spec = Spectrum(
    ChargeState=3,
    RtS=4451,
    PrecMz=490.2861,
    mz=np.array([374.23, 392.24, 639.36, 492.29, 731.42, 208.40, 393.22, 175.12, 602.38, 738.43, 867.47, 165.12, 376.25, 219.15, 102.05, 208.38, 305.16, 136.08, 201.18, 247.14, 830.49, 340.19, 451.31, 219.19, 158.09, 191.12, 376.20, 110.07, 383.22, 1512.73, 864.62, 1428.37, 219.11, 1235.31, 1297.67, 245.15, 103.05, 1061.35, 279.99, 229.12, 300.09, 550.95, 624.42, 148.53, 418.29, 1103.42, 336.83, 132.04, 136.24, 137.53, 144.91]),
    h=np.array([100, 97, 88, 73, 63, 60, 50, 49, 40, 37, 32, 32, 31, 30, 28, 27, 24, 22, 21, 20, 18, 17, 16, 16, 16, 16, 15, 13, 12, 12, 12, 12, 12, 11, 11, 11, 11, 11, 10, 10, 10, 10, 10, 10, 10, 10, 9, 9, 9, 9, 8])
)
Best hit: [iTRAQ8plex]-SPLEVFVAFR
Confidence: 0.99
PTMs: an iTRAQ 8-plex tag on the N-terminus; Calculated mass: 1467.8393 Da; Bond coverage: 7 of 9; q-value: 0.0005; Stretches of unproven order: P2-L3, A8-F9
Ion assignments: y1 175.12 | y3 393.22 | y4 492.29 | y5 639.36 | y6 738.43 | y7 867.47 | b1 392.24 | b3 602.38 | b4 731.42 | b5 830.49 | y1-17 158.09 | y2-17 305.16 | y3-17 376.20 | internal AF-28 191.12 | internal AF 219.11 | internal VF-28 219.15 | internal EV 229.12 | internal VF 247.14 | internal PLE 340.19 | Imm-E 102.05

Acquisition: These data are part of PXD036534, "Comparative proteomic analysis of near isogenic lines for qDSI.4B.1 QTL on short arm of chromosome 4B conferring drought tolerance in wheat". The sample was prepared from Triticum aestivum. Conditions of this sample: strain: near-isogenic line pair qDSI.4B.1-8; material: flag leaf; time: 7 days after anthesis; fraction: 8. The digestion used trypsin. Mass spectrometer used: Q Exactive HF.